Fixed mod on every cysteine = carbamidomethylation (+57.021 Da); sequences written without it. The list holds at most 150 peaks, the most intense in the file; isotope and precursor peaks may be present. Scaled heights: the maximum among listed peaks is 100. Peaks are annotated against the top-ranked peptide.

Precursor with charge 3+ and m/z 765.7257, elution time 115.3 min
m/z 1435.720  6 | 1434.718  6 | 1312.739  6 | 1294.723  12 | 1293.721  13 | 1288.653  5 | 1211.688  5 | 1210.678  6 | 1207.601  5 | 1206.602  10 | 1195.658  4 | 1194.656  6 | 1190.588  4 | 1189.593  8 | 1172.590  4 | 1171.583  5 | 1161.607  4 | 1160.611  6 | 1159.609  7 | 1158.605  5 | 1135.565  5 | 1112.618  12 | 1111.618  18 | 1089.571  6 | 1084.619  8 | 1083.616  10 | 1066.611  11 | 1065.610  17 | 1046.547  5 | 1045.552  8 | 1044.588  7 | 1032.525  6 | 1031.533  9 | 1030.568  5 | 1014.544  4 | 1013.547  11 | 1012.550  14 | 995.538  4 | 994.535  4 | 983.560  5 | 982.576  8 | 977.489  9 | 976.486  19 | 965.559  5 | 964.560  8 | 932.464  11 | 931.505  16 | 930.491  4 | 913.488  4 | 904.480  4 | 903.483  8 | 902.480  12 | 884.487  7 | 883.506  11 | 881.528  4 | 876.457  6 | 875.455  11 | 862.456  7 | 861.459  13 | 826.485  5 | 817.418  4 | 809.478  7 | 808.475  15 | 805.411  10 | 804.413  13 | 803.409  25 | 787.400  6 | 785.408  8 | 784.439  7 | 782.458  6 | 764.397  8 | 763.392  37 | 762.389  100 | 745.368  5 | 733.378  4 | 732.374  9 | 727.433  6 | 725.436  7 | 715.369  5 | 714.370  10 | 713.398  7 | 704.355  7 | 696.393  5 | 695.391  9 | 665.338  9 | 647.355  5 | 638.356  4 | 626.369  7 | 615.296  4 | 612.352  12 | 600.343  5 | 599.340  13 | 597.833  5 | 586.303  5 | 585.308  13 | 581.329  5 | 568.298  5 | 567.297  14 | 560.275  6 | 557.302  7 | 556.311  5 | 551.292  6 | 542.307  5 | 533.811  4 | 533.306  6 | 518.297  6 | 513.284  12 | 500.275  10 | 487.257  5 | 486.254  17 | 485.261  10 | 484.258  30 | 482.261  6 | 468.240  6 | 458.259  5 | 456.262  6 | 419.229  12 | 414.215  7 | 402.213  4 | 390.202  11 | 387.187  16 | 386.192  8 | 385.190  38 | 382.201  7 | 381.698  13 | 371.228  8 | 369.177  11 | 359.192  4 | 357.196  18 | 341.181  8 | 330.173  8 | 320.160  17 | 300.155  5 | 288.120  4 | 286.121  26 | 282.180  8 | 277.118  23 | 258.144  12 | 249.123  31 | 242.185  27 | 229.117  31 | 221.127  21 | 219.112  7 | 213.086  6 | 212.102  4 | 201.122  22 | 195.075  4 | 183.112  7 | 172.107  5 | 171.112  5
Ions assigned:
- a2, 249.12
- b2, 277.12
- int. ALD, 300.16
- int. TAF, 320.16
- int. KDP, 341.18
- int. LEK, 371.23
- y7++, 381.70
- y7++ isotope, 382.20
- b3, 390.20
- int. ELLE, 485.26
- int. LEKD, 486.25
- int. LEKD isotope, 487.26
- y5, 551.29
- int. PYALD, 560.28
- y6, 665.34
- y7-NH3, 745.37
- y7, 762.39
- y7 isotope, 763.39
- y7 2nd isotope, 764.40
- y8, 861.46
- y8 isotope, 862.46
- b7, 875.46
- b7 isotope, 876.46
- y9, 976.49
- y9 isotope, 977.49
- y10, 1089.57
- b9, 1135.57
- b10, 1206.60
- b10 isotope, 1207.60
- b12, 1434.72
- b12 isotope, 1435.72
Ranking: {"FELLEKDPYALDVPNTAFGR": 0.99}
PTMs: none
Precursor mass error: -1.3 ppm
Protein: Melanoma inhibitory activity protein 2 (MIA2, Q96PC5)
Observed mass: 2294.155 Da
Residues whose order the peaks leave open: F1-E2, L4-D7, P8-Y9, T16-R20

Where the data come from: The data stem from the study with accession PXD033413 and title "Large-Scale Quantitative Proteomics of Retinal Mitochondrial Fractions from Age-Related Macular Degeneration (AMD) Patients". The sample was obtained from Homo sapiens. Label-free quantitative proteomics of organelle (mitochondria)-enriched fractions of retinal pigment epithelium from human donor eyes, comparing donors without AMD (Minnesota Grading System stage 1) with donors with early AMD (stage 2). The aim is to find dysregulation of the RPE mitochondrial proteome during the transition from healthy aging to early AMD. Experimental condition: material: retinal pigment epithelium, organelle-enriched fraction; clinical group: no AMD (Minnesota Grading System stage 1). Enzyme used for proteolysis: trypsin. Instrument = Orbitrap Fusion Lumos.